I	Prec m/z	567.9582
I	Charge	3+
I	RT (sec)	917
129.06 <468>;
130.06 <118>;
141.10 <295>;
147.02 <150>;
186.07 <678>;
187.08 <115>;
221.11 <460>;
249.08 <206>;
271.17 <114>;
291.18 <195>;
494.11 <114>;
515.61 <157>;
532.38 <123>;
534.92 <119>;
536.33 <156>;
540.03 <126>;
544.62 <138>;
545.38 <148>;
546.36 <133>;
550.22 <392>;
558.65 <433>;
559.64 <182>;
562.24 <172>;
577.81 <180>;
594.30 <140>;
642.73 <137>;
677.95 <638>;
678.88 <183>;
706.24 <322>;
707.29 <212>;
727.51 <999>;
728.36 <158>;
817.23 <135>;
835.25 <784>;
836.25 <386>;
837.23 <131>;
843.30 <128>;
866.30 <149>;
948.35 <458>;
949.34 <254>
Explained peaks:
ion	m/z
y4	594.30
y9++	577.81
y10++	642.73
y11++	677.95
y12++	727.51
b2	249.08
a2	221.11
p-H2O+++	562.24
Rank 1: TFVAESSEEKPH[+57.0215]KR
How sure: 35%
Competing matches: other (65%)

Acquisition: Taxonomy: Exaiptasia diaphana. Sample details: material: host tissue fraction (symbionts removed). Protease: trypsin. Instrument: Orbitrap Fusion Lumos; fragmentation: HCD. Expect fragment mass errors of up to 0.5 m/z.